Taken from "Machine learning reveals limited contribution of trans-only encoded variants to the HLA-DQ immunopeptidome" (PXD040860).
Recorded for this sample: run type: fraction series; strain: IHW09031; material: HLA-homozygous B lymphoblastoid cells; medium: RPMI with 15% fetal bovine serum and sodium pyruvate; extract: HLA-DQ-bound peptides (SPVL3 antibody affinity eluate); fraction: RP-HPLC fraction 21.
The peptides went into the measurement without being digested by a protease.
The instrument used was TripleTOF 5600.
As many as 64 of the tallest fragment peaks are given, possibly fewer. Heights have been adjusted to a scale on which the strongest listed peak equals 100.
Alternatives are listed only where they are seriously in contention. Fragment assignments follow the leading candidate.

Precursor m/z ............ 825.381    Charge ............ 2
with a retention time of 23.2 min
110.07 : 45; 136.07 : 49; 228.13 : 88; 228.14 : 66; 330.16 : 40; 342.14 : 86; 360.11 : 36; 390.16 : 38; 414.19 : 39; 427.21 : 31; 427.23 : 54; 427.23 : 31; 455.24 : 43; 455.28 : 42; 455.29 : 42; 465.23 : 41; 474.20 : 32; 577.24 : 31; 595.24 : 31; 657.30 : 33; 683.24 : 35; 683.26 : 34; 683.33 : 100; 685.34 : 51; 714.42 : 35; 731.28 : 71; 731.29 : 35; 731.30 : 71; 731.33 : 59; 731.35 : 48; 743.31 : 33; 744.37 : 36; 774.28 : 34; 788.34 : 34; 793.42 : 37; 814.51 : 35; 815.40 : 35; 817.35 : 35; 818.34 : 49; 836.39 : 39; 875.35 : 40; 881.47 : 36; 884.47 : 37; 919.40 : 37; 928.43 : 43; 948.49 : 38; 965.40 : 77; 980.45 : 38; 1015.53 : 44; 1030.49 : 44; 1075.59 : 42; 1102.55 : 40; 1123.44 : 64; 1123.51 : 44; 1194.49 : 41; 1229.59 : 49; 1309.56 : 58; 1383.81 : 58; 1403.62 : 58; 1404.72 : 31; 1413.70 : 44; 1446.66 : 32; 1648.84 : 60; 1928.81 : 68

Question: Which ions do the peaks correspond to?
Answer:
110.07 H immonium
136.07 Y immonium
228.13 b2
342.14 y3
390.16 int PYE
414.19 int NIDA
474.20 y8-H2O(2+)
685.34 b7
731.30 y6
743.31 b14-NH3(2+)
815.40 b8-NH3
818.34 y7
965.40 y8
1123.44 y10
1194.49 y11
1309.56 y12

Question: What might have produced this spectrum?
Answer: INIDAGTFSPYEHGE
Assignment confidence: 0.99

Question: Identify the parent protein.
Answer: CTP synthase 1 (CTPS1, P17812), residues 43 to 57; the same sequence is also encoded elsewhere (other genes: 1).